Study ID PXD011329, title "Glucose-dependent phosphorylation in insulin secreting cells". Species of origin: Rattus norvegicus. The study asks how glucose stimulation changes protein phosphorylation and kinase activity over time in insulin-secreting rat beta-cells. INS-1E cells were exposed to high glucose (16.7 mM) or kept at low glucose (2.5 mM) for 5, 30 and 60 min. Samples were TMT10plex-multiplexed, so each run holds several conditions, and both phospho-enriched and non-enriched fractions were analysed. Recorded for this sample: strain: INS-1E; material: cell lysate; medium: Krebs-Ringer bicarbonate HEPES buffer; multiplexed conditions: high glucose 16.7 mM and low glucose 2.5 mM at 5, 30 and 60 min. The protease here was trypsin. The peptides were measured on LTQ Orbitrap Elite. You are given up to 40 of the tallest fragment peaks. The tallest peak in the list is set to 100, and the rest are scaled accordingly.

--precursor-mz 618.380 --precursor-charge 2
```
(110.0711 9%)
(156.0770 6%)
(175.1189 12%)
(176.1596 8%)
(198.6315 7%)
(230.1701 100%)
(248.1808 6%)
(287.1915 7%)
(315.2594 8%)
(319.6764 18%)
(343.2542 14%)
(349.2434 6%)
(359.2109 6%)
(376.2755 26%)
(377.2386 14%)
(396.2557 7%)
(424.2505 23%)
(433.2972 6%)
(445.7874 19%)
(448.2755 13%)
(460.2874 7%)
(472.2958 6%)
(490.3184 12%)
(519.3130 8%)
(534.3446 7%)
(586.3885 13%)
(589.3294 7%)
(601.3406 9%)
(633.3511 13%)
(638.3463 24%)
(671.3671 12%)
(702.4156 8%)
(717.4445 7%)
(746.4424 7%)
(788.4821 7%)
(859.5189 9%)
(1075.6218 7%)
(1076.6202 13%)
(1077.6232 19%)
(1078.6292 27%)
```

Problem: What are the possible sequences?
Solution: [TMT6plex]-FAANINK[TMT6plex]
Certainty: secure, 99%

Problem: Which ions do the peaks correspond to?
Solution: 376.2755 y1, 490.3184 y2, 717.4445 y4, 788.4821 y5, 859.5189 y6, 377.2386 b1, 448.2755 b2, 519.3130 b3, 633.3511 b4, 746.4424 b5, 349.2434 a1, 230.1701 cleaved tag

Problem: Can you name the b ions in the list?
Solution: b1, b2, b3, b4 and b5.

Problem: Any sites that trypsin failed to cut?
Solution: Zero missed sites.